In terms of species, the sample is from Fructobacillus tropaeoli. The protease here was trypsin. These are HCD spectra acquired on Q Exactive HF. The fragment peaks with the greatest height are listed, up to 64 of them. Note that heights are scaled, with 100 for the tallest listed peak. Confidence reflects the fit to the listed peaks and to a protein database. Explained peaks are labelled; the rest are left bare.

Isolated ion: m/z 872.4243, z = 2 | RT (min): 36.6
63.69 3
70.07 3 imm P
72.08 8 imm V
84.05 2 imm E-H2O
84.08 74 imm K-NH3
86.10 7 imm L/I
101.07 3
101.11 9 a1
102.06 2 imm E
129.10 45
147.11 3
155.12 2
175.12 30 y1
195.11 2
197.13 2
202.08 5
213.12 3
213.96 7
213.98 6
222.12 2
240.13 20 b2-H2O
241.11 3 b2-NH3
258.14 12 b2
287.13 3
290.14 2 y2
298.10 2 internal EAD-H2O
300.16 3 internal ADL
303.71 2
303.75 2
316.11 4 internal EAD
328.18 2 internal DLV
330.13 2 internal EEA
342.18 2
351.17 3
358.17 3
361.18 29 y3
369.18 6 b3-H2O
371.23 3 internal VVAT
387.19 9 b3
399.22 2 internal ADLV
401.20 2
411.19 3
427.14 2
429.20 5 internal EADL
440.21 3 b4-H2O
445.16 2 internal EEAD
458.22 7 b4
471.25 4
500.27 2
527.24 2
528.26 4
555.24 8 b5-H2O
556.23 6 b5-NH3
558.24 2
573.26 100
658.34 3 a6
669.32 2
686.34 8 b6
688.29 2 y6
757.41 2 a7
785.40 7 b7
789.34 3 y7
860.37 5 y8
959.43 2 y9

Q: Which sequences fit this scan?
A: KEEADLVVATDPDADR 99%

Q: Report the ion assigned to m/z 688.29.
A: The peak at m/z 688.29 is assigned to y6, which represents the last 6 residues (DPDADR), charge 1+.

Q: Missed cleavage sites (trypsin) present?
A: 1; cleavage was missed after K1.